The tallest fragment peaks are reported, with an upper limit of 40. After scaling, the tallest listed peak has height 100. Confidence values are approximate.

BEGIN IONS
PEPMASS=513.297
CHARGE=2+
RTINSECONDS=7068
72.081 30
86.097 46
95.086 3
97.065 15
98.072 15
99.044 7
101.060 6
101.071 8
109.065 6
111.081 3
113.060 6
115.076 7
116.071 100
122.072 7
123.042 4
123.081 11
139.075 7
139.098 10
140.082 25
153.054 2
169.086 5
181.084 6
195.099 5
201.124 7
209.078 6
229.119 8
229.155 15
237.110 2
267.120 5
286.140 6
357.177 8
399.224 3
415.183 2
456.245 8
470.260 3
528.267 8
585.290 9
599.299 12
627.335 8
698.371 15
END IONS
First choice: VEIDAVAVLP
Estimated confidence: very high, 99%
Close rivals: none found
PTMs: none
Formula: C47H80N10O15
Intensity explained: 55%
Backbone bonds with an ion: 6 of 9
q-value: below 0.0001
From protein: Uncharacterized protein (CHLRE_16g669650v5, A0A2K3CUA7)
Protein's organism: Chlamydomonas reinhardtii
Residues whose order the peaks leave open: V1-E2, I3-A5
Peak assignments: 116.071: y1, 229.155: y2, 229.119: b2, 528.267: b5, 627.335: b6, 698.371: b7, 201.124: a2, 286.140: int(DAV), 357.177: int(DAVA), 399.224: int(IDAV), 72.081: immonium V, 86.097: immonium L/I

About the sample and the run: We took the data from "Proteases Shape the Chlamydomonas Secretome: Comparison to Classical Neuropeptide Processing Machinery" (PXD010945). The material is from Chlamydomonas reinhardtii. Sample details: material: soluble secretome of mating gametes; extract: SDS-PAGE gel slice, tryptic digest. The protein sample was treated with trypsin for digestion. Instrument for these spectra: Orbitrap Fusion.